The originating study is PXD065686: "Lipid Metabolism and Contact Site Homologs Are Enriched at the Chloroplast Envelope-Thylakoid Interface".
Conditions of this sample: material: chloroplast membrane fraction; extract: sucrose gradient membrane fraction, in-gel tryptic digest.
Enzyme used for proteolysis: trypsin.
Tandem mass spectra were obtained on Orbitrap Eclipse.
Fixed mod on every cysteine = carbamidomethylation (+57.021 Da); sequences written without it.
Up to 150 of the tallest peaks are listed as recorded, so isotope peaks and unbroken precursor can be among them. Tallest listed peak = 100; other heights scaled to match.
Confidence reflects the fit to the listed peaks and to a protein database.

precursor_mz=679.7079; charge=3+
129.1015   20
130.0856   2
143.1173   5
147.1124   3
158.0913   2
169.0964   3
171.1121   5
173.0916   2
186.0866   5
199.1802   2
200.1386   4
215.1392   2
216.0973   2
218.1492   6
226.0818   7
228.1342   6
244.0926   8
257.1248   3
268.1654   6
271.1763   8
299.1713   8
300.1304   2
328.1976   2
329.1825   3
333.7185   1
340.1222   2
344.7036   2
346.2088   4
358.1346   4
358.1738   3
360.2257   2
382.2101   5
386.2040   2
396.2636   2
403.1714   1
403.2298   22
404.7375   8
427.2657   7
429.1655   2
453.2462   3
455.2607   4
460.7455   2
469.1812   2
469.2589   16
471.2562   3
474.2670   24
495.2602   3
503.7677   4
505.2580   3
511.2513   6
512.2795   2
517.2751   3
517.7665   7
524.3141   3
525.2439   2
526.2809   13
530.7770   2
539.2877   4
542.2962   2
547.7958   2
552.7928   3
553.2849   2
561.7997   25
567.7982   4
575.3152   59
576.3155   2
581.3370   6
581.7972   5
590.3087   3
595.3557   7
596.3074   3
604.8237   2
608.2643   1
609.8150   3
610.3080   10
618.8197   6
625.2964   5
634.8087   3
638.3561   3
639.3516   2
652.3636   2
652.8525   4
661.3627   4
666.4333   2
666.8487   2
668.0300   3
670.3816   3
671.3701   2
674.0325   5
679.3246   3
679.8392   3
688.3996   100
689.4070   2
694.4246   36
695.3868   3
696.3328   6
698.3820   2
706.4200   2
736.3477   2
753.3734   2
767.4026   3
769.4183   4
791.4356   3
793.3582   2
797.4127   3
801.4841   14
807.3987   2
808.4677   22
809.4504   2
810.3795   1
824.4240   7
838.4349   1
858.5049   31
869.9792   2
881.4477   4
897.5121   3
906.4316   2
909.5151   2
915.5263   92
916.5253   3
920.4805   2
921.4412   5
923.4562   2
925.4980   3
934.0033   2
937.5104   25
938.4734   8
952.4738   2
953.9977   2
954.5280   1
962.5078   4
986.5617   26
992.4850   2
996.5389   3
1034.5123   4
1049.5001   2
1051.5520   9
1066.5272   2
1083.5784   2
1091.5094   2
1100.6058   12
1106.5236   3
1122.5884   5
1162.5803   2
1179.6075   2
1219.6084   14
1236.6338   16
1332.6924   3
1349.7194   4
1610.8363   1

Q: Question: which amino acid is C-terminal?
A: Lysine (K)

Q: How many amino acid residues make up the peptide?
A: Its length is 22 residues.

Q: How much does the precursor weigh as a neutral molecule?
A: 2036.102 Da, calculated as (m/z − 1.00728) × 3.

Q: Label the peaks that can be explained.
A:
y1 147.11
y2 218.15
y3 346.21
y4 403.23
y5 474.27
y6 575.32
y7 688.40
y7²⁺ 344.70
y8 801.48
y9 858.50
y10 915.53
y11 986.56
y12 1100.61
y17 1610.84
y18²⁺ 869.98
y20²⁺ 934.00
y21²⁺ 962.51
b2 171.11
b3 228.13
b4 299.17
b5 427.27
b6 524.31
b7 595.36
b8 694.42
b9 808.47
b9²⁺ 404.74
b10 937.51
b10²⁺ 469.26
b11 1051.55
b11²⁺ 526.28
b12 1122.59
b12²⁺ 561.80
b13 1179.61
b13²⁺ 590.31
b14 1236.63
b14²⁺ 618.82
b15 1349.72
y1-H2O 129.10
y1-NH3 130.09
y3-H2O 328.20
y3-NH3 329.18
y4-NH3 386.20
y7-H2O 670.38
y7-NH3 671.37
y10-H2O 897.51
y12-NH3 1083.58
y12-NH3²⁺ 542.30
y17-NH3²⁺ 797.41
y20-NH3²⁺ 925.50
y21-NH3²⁺ 954.00
b9-NH3 791.44
b10-NH3 920.48
b10-NH3²⁺ 460.75
b11-H2O²⁺ 517.28
b11-NH3²⁺ 517.77
b12-H2O²⁺ 552.79
b12-NH3²⁺ 553.28
b13-NH3 1162.58
b13-NH3²⁺ 581.80
b14-NH3 1219.61
b14-H2O²⁺ 609.82
b14-NH3²⁺ 610.31
b15-NH3 1332.69
b15-NH3²⁺ 666.85
a2 143.12
a3 200.14
a4 271.18
a8 666.43
a10 909.52
precursor-NH3³⁺ 674.03
internal NA-CO 158.09
internal PA 169.10
internal TA 173.09
internal NA 186.09
internal IT 215.14
internal NE-CO 216.10
internal NE-H2O 226.08
internal NE 244.09
internal AGQ 257.12
internal PAV 268.17
internal NAGG 300.13
internal NEN-H2O 340.12
internal NEN 358.13
internal TAGQ 358.17
internal PAVN 382.21
internal KPAV 396.26
internal PAVNE 511.25
internal PAVNEN 625.30
y6+i 576.32
y7+i 689.41
y10+i 916.53

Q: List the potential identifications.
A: LGGAKPAVNENAGGIITAGQAK
Reliability: 0.99